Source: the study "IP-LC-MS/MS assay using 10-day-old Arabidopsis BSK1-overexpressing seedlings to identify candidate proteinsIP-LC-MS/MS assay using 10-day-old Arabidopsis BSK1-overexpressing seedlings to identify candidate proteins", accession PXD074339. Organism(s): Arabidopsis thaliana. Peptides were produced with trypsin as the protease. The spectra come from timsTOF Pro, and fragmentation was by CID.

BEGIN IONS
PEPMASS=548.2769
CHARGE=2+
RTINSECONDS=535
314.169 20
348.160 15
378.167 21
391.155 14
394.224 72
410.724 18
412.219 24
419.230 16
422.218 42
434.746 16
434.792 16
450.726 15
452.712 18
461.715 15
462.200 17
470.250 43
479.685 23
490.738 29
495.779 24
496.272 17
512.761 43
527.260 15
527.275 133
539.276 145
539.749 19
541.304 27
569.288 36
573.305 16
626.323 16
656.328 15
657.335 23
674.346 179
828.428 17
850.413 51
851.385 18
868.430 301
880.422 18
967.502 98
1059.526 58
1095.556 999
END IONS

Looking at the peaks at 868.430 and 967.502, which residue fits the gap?
Delta = 99.072; match: valine (V) (residue mass 99.068).

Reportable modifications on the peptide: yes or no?
Yes. Present: carbamidomethylation on H4.

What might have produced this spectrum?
{"AGVH[Carbamidomethyl]FGHGTR": "good, 90%"}

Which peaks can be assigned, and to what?
y4 = 470.250; y5 = 527.275; y6 = 674.346; y7 = 868.430; y8 = 967.502; y9^2 = 512.761; b4 = 422.218; b5 = 569.288; y6-H2O = 656.328; y7-H2O = 850.413; y7-NH3 = 851.385; a4 = 394.224; precursor-H2O^2 = 539.276; precursor = 1095.556

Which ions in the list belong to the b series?
b4 and b5.

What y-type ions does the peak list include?
y4, y5, y6, y7, y8 and y9.

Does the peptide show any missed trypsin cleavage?
No, none.

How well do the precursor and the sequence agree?
The calculated m/z comes out at 548.2758, for an error of +2.1 ppm.